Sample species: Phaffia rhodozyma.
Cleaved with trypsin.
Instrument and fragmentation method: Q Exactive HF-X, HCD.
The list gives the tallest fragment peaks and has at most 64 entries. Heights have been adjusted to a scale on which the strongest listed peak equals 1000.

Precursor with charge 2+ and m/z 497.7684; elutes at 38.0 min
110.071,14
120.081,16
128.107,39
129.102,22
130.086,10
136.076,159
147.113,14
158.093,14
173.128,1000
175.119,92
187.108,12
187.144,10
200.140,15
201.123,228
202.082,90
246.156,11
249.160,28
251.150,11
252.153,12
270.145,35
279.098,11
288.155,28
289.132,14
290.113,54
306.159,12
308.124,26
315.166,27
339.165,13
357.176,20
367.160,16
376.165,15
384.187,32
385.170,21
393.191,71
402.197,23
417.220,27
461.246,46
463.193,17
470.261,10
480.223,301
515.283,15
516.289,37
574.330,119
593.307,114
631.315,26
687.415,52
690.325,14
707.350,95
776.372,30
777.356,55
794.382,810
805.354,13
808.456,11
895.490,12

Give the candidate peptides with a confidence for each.
GSYIINTAR (confidence 0.99)

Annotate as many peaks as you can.
136.076 -> immonium Y, 158.093 -> y1-NH3, 175.119 -> y1, 246.156 -> y2, 290.113 -> b3-H2O, 308.124 -> b3, 461.246 -> y4, 574.330 -> y5, 687.415 -> y6

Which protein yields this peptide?
Glyoxylate/hydroxypyruvate reductase (D-isomer-specific 2-hydroxy acid dehydrogenase superfamily) (A0A0F7SGK6), residues 255 to 263.

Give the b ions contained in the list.
b3.

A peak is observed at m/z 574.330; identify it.
The m/z 574.330 peak is y5, meaning the last 5 residues (INTAR), charge 1+.